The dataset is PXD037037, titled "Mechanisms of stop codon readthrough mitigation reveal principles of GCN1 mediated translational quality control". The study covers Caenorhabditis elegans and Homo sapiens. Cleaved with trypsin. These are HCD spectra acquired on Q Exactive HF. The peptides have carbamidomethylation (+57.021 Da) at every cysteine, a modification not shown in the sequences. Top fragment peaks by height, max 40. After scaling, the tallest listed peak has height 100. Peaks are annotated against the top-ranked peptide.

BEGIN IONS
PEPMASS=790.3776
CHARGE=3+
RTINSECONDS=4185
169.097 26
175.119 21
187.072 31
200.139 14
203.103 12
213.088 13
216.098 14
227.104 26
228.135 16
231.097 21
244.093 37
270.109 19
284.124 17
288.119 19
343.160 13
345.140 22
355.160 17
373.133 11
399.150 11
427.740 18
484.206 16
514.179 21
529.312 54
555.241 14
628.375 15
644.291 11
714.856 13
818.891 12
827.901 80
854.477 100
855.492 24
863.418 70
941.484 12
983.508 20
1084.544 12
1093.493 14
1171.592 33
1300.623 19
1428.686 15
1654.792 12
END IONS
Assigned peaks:
169.097: int. AP
187.072: b2
200.139: int. NI-CO
203.103: int. ET-CO
213.088: int. ET-H2O
216.098: int. EN-CO
227.104: int. PE
228.135: int. NI
231.097: int. ET
244.093: int. EN
270.109: b3-H2O
284.124: int. PEG
288.119: b3
345.140: int. TEN
355.160: int. APEG
399.150: b4-H2O
427.740: y7^2+
484.206: int. PEGAE
514.179: b5-NH3
529.312: y4
628.375: y5
644.291: b6
714.856: y13^2+
818.891: y15-H2O^2+
827.901: y15^2+
854.477: y7
863.418: y16^2+
983.508: y8
1084.544: y9
1171.592: y10
1300.623: y11
1428.686: y13
1654.792: y15
Proposed sequence: GETENIAPEGAESTEPEVPREK [secure, 99%]
Theoretical neutral mass: 2368.1030 Da
Intensity explained: 88%
Backbone bonds with an ion: 12 of 21
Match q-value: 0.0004
Neutral mass: 2368.111 Da
Termini: one end was not made by the enzyme
Order not shown by the fragments: G1-E2, E4-I6, P8-E9, G10-A11, P16-E17, P19-K22